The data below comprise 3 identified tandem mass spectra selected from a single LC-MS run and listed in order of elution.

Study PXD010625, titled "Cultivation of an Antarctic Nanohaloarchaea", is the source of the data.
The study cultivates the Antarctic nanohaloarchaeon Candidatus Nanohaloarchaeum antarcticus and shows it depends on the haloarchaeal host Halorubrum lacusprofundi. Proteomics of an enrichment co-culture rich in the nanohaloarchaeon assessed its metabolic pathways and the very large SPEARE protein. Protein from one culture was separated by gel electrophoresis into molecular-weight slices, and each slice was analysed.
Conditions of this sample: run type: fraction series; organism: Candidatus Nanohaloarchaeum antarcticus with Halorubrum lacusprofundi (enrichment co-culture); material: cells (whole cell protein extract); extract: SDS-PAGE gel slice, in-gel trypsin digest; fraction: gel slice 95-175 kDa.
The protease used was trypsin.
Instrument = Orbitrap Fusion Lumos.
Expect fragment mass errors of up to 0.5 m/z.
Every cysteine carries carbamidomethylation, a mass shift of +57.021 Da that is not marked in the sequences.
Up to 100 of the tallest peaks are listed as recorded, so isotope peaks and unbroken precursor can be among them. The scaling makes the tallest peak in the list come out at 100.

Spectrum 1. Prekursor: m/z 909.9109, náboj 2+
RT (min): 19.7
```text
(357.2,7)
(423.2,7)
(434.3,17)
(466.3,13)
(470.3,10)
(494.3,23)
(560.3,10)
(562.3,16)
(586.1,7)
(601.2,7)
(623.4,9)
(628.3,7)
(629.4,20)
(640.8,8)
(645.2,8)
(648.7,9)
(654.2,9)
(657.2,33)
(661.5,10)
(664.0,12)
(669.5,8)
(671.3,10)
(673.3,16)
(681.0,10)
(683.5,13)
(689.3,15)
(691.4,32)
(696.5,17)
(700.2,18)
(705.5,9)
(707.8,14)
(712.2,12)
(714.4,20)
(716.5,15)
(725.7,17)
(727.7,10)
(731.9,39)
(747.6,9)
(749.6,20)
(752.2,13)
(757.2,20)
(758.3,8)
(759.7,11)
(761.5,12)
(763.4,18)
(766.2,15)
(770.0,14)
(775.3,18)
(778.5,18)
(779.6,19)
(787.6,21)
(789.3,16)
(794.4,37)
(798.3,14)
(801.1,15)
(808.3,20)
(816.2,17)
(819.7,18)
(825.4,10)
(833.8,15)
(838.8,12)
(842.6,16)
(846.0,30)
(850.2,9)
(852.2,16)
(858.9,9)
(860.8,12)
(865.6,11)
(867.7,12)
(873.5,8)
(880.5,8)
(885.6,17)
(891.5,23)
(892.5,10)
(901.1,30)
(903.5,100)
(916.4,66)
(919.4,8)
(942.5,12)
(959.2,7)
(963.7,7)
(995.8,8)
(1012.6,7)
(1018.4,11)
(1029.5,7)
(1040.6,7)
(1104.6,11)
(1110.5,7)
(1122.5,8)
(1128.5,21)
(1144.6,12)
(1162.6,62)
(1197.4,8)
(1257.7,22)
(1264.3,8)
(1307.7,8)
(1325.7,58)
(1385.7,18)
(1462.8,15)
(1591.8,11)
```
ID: VQEHYGSDPDEKTEGK (confidence 99%)
Formula: C76H115N21O31
Fragment assignments:
434.3: y4
562.3: y5
691.4: y6
903.5: y8
1018.4: y9
1162.6: y11
1325.7: y12
1462.8: y13
731.9: y13²⁺
1591.8: y14
357.2: b3
494.3: b4
657.2: b5
714.4: b6
916.4: b8
1128.5: b10
1257.7: b11
1385.7: b12
1144.6: y11-H2O
1110.5: b10-H2O
466.3: a4
629.4: a5
901.1: parent-H2O²⁺

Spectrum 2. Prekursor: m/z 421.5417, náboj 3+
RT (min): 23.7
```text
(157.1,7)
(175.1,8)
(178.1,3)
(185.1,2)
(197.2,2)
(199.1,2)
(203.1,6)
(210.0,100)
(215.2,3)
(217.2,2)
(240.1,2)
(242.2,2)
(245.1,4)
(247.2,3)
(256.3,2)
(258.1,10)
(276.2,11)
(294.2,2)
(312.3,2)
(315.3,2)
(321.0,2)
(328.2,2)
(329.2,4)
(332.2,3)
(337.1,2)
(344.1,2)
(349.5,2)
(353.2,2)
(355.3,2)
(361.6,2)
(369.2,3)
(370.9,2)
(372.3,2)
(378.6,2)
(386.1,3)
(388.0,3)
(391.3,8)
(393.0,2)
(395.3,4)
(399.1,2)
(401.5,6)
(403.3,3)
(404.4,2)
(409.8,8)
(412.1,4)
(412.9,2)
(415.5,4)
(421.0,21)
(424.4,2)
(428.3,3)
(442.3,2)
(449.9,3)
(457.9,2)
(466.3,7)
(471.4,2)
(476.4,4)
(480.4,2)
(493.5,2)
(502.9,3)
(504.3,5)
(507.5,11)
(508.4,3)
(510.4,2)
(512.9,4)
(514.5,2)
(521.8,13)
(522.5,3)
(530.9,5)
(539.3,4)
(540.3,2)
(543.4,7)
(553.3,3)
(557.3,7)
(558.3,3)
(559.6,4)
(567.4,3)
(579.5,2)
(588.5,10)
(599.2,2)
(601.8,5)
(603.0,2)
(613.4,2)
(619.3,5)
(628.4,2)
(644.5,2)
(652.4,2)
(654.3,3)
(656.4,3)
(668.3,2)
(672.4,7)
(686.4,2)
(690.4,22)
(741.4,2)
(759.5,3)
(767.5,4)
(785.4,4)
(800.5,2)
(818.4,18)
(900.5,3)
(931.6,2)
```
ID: SDEIKADIDEK (confidence 99%)
Formula: C52H87N13O23
Fragment assignments:
276.2: y2
391.3: y3
504.3: y4
619.3: y5
690.4: y6
818.4: y7
466.3: y8²⁺
588.5: y10²⁺
203.1: b2
332.2: b3
759.5: b7
258.1: y2-H2O
521.8: y9-H2O²⁺
175.1: a2

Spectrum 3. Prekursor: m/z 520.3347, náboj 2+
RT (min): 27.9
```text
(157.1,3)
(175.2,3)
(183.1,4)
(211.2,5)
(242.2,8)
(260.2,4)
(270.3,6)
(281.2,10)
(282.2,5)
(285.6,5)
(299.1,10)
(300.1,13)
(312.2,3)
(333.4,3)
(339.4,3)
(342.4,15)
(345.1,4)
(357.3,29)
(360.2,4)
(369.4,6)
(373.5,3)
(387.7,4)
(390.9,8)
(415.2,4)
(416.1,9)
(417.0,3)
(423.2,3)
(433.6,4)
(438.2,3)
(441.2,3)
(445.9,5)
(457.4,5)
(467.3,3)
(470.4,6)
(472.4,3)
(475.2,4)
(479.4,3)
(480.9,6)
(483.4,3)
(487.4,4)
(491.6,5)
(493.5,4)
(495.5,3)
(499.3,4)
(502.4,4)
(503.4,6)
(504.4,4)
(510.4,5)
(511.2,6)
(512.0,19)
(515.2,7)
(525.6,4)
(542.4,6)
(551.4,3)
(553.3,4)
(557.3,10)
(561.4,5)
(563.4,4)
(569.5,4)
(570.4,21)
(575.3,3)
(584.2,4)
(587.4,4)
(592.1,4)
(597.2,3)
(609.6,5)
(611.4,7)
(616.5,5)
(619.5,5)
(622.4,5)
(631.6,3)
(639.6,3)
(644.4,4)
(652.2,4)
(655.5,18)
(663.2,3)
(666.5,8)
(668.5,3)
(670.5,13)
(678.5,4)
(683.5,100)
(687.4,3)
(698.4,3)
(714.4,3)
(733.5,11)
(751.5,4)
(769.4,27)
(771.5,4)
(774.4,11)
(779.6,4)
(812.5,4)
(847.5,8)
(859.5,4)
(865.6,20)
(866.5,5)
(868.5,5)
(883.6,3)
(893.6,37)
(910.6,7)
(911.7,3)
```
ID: RTQAILPLK (confidence 98%)
Formula: C47H86N14O12
Fragment assignments:
260.2: y2
357.3: y3
470.4: y4
883.6: y8
457.4: b4
570.4: b5
683.5: b6
342.4: b6²⁺
893.6: b8
242.2: y2-H2O
553.3: b5-NH3
666.5: b6-NH3
655.5: a6
865.6: y8-H2O or a8